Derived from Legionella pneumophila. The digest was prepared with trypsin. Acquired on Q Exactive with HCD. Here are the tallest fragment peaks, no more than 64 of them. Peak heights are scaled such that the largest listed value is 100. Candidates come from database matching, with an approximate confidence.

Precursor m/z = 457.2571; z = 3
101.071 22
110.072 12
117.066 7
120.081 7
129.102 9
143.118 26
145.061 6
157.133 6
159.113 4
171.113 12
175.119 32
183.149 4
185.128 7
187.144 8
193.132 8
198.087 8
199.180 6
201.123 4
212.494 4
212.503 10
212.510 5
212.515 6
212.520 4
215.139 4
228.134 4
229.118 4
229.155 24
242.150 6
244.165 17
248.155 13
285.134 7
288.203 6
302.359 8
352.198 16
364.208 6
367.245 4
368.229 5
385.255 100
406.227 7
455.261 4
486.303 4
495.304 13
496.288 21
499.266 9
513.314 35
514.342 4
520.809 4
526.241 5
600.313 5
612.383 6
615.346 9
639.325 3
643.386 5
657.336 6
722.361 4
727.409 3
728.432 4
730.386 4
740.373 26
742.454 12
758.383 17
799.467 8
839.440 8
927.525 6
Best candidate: TLHFTGTVQPIR
Probability correct: 50%
Next best: TLHFTGTVQPLR, probability 50%
Peak identities (top candidate):
101.071 22 imm. Q
110.072 12 imm. H
117.066 7 n/a
120.081 7 imm. F
129.102 9 n/a
143.118 26 n/a
145.061 6 n/a
157.133 6 n/a
159.113 4 n/a
171.113 12 n/a
175.119 32 y1
183.149 4 n/a
185.128 7 n/a
187.144 8 a2
193.132 8 y3^2
198.087 8 n/a
199.180 6 n/a
201.123 4 internal-TV
212.494 4 n/a
212.503 10 n/a
212.510 5 n/a
212.515 6 n/a
212.520 4 n/a
215.139 4 b2
228.134 4 internal-VQ
229.118 4 n/a
229.155 24 n/a
242.150 6 n/a
244.165 17 n/a
248.155 13 n/a
285.134 7 internal-HF
288.203 6 y2
302.359 8 n/a
352.198 16 b3
364.208 6 n/a
367.245 4 y3-18
368.229 5 y3-17
385.255 100 y3
406.227 7 n/a
455.261 4 n/a
486.303 4 n/a
495.304 13 y4-18
496.288 21 y4-17
499.266 9 b4
513.314 35 y4
514.342 4 n/a
520.809 4 n/a
526.241 5 n/a
600.313 5 b5
612.383 6 y5
615.346 9 n/a
639.325 3 b6-18
643.386 5 n/a
657.336 6 b6
722.361 4 n/a
727.409 3 n/a
728.432 4 n/a
730.386 4 a7
740.373 26 b7-18
742.454 12 n/a
758.383 17 b7
799.467 8 n/a
839.440 8 b8-18
927.525 6 n/a